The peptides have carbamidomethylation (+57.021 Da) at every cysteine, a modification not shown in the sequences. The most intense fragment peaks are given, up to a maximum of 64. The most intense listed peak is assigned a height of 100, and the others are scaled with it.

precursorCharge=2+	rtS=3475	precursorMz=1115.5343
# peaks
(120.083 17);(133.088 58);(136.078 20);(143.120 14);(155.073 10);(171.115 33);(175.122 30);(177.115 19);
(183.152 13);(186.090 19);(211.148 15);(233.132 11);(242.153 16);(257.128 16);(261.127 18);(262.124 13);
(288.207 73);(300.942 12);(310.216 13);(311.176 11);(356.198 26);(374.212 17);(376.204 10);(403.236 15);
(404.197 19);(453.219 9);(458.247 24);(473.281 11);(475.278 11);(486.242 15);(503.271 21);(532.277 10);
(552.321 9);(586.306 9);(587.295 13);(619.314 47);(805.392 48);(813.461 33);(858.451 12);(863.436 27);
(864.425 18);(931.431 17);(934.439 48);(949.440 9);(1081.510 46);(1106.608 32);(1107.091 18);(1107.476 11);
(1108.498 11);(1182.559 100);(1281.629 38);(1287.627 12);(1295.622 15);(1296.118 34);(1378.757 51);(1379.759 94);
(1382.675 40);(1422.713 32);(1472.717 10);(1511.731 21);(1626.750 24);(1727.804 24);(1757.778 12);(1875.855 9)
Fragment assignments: 175.12 -> y1+ +R, 288.21 -> y2+ +I, 403.24 -> y3+ +D, 532.28 -> y4+ +E, 619.31 -> y5+ +S, 805.39 -> y6+ +W, 934.44 -> y7+ +E, 1081.51 -> y8+ +F, 1182.56 -> y9+ +T, 1281.63 -> y10+ +V, 1382.68 -> y11+ +T, 1511.73 -> y12+ +E, 1626.75 -> y13+ +D, 1727.80 -> y14+ +T, 171.12 -> b2+ +VA, 242.15 -> b3+ +A, 356.20 -> b4+ +N, 503.27 -> b5+ +F, 949.44 -> b9+, 486.24 -> b5-NH3+, 586.31 -> b6-H2O+, 587.30 -> b6-NH3+, 931.43 -> b9-H2O+, 143.12 -> a2+, 186.09 -> int(AN), 257.13 -> int(AAN), 262.12 -> int(NF), 404.20 -> int(AANF), 120.08 -> F immonium
Call: VAANFTDETVTFEWSEDIR (99%)
Modifications: none
Calculated mass: 2229.0226 Da
Mass error: +14.1 ppm
Matched intensity: 53%
Bond coverage: 17 of 18
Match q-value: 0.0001
Species: Brochothrix thermosphacta

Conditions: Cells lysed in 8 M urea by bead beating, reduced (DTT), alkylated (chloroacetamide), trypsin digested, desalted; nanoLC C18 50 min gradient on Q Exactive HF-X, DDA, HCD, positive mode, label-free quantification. Experimental condition: material: bacterial cells; medium: meat simulation medium; time: exponential growth phase. The digesting enzyme was trypsin. The instrument was Q Exactive HF-X, and the fragmentation method was HCD.